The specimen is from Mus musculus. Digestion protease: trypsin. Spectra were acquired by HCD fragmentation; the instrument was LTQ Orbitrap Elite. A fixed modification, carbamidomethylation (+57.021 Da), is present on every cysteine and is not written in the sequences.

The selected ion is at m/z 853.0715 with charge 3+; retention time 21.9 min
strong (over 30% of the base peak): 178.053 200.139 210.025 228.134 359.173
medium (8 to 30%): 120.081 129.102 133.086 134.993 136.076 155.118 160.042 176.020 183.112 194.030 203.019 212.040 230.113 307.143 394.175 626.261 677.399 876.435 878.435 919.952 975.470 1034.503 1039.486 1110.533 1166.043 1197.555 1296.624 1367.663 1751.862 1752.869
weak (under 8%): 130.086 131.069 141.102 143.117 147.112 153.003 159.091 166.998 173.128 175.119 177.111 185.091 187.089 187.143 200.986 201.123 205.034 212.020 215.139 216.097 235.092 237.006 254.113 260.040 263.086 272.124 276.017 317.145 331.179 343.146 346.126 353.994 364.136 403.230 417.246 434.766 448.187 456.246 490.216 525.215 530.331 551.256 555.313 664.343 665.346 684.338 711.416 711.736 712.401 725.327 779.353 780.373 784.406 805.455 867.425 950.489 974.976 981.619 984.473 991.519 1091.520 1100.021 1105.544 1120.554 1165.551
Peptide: NIMMTQSPSSLAVSAGEKVTMSCK
Confidence: 0.99
Mods: only the fixed ones | Share of listed intensity explained: 59% | Protein match: Immunoglobulin kappa chain variable 8-27 (Igkv8-27, A0A0G2JF28) | Protein positions: 21-44 | Observed mass: 2556.193 Da
Annotation: y(1)-H2O = 129.102, y(1)-NH3 = 130.086, y(1) = 147.112, int. SL-CO = 173.128, int. SL-H2O = 183.112, int. SP = 185.091, a(2) = 200.139, int. SL = 201.123, int. QS = 216.097, b(2) = 228.134, int. TQ = 230.113, int. MM-CO = 235.092, int. SPS-H2O = 254.113, int. MM = 263.086, int. SPS = 272.124, y(2) = 307.143, int. TQS = 317.145, a(3) = 331.179, int. MMT-H2O = 346.126, b(3) = 359.173, int. MMT = 364.136, y(3) = 394.175, int. MTQS = 448.187, int. PSSLA = 456.246, b(4) = 490.216, y(4) = 525.215, int. PSSLAV = 555.313, y(5) = 626.261, y(13)(2+) = 684.338, y(6) = 725.327, y(17)-H2O(2+) = 867.425, y(17)(2+) = 876.435, y(18)(2+) = 919.952, y(19)-H2O(2+) = 974.976, y(19)-NH3(2+) = 975.470, y(20)(2+) = 1034.503, y(9) = 1039.486, y(21)-NH3(2+) = 1091.520, y(21)(2+) = 1100.021, y(10) = 1110.533, y(22)(2+) = 1165.551, y(22)(2+) iso1 = 1166.043, y(11) = 1197.555, y(12) = 1296.624, y(13) = 1367.663, y(17) = 1751.862, y(17) iso1 = 1752.869